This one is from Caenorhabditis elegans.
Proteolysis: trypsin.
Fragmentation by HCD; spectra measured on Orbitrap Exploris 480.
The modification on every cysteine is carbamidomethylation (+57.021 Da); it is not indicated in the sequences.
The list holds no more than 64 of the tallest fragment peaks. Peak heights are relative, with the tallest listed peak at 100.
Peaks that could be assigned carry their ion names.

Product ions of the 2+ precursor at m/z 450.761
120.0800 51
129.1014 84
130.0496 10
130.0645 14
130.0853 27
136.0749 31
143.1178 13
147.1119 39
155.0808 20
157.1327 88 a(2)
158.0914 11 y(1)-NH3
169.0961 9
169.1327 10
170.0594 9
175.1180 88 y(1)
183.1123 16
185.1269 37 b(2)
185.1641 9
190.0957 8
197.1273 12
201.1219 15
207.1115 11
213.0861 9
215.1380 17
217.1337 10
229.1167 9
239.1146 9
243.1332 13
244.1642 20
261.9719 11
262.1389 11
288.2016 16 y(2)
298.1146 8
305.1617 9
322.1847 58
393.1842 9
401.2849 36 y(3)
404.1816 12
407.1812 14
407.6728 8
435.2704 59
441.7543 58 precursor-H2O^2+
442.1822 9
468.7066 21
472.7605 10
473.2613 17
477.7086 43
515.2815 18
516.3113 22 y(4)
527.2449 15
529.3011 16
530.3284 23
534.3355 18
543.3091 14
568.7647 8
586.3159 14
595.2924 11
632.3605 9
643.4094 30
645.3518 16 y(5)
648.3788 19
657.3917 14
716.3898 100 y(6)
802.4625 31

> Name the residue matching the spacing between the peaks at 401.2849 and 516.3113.
Taking the difference yields 115.0264, in agreement with aspartate (D), residue mass 115.0269.

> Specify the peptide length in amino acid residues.
8 residues.

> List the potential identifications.
1) ALAEDIIR | confident

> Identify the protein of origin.
Cnd1 domain-containing protein (evl-14, G5EC05), residues 247 to 254.

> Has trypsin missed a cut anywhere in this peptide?
No missed cleavages.

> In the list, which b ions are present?
b2.